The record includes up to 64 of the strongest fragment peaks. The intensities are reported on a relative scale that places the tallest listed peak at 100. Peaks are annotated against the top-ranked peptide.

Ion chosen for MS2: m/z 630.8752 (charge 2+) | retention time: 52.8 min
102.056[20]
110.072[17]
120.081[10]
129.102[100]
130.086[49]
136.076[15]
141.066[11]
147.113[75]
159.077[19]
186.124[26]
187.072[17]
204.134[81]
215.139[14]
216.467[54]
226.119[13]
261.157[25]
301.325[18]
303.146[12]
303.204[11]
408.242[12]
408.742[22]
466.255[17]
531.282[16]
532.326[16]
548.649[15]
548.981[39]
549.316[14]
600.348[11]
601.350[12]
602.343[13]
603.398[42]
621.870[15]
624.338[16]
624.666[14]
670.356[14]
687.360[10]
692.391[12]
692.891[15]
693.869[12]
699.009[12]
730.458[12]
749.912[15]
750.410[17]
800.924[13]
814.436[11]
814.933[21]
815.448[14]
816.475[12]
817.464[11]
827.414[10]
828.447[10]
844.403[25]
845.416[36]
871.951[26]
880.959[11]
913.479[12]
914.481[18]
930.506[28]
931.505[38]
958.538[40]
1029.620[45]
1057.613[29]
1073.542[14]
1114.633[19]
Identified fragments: 147.11 = y1; 204.13 = y2; 303.20 = y3; 531.28 = y7; 532.33 = b4; 730.46 = b6; 958.54 = b10; 1057.61 = b11; 1114.63 = b12; 129.10 = y1-H2O; 130.09 = y1-NH3; 186.12 = y2-H2O; 303.15 = b2-NH3; 549.32 = b12-NH3++; 1029.62 = a11; 621.87 = precursor-H2O++; 136.08 = immonium Y
Rank 1: YRLVVVGGGGVGK (0.90)
Chemical formula: C57H97N17O15 | Monoisotopic mass: 1259.7350 Da | Matched intensity: 40% | Bond coverage: 5 of 12 | Protein: Ras-related protein R-Ras2 (Rras2, P62071) | Observed mass: 1259.736 Da

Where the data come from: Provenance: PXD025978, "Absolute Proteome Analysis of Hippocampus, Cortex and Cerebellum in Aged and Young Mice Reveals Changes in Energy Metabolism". The origin of the sample is Mus musculus. Conditions of this sample: strain: C57BL/10J; extract: SDS lysate, MED FASP LysC and trypsin digest. Proteolysis: trypsin. Instrument: Q Exactive HF, HCD.